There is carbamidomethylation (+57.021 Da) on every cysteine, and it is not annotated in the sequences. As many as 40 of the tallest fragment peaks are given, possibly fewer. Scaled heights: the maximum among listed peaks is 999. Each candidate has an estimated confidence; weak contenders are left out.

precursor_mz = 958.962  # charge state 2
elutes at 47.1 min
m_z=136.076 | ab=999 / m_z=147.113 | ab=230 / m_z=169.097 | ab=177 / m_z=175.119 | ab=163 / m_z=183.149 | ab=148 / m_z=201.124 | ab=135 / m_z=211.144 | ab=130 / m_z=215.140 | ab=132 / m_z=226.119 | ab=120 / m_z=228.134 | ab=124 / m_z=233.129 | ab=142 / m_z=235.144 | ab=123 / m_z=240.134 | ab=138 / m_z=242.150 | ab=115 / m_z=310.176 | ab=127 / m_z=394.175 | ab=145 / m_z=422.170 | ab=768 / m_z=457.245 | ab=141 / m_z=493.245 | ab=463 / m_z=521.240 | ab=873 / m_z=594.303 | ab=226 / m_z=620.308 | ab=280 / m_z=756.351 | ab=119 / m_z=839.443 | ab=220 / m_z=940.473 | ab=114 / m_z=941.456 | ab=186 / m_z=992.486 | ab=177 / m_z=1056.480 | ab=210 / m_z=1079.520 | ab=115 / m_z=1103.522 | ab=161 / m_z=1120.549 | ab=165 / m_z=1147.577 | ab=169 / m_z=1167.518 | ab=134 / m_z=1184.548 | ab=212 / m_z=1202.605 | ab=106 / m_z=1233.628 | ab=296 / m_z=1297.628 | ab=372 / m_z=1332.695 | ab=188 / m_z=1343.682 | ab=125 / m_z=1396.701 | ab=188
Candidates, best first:
  [-17.0265]-QFYVVLQDM[+15.9949]SLHFYK | 0.99
Chemical formula: C92H129N19O24S
Calculated monoisotopic mass: 1915.9179 Da
Explained intensity: 72%
Cleavages seen: 10 of 14
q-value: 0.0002
Order taken from the database: Q1-Y3, M9-L11
Marked peaks: immonium Y (136.076), y1 (147.113), SL internal (201.124), LQ internal (242.150), y2 (310.176), a3 (394.175), b3 (422.170), y3 (457.245), a4 (493.245), b4 (521.240), y4 (594.303), b5 (620.308), y7 (941.456), y8-64 (992.486), y8 (1056.480), y9-64 (1120.549), y9-17 (1167.518), y9 (1184.548), y10-64 (1233.628), y10 (1297.628), y11-64 (1332.695), y11 (1396.701)

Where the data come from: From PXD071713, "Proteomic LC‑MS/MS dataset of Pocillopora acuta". The sample originates from Pocillopora acuta. Recorded for this sample: material: whole larvae (pool of 10); time: stage 4 settler. Proteins were subjected to digestion with trypsin. Instrument: Q Exactive HF, HCD.